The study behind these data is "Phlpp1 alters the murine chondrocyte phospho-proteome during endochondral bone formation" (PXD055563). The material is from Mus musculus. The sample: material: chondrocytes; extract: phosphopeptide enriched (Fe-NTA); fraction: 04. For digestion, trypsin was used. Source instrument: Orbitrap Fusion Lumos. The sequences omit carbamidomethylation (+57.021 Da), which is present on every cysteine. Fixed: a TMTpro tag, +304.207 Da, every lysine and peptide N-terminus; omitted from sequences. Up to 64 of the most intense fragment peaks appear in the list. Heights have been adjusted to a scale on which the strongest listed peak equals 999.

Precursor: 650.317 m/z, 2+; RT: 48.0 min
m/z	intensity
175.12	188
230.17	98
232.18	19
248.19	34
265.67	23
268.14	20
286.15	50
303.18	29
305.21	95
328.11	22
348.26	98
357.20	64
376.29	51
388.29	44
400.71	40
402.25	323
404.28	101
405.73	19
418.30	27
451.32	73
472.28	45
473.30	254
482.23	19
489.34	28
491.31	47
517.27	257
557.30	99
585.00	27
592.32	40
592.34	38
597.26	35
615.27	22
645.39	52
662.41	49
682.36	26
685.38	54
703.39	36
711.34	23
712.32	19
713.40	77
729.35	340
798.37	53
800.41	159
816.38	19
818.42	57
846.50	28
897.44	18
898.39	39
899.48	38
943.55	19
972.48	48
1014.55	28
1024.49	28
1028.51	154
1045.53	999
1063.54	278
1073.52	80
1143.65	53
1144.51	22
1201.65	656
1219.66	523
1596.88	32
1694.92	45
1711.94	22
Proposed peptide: VS[+79.9663]PDDVQR
Estimated confidence: 99%
Modified residues: phosphorylation on S2
Molecular formula: C45[13C]7H88N13[15N]2O21P
Theoretical neutral mass: 1298.6192 Da
Intensity explained: 33%
Backbone bonds with an ion: 6 of 7
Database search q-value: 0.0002
Observed mass: 1298.619 Da
Marked peaks:
175.12	y1
286.15	y2-NH3
303.18	y2
305.21	tag ion
328.11	internal PDD
376.29	a1
402.25	y3
404.28	b1
473.30	b2-H3PO4
517.27	y4
615.27	y5-NH3
685.38	b4-H3PO4
711.34	y6-H2O
712.32	y6-NH3
729.35	y6
798.37	y7-H3PO4
800.41	b5-H3PO4
898.39	b5
899.48	b6-H3PO4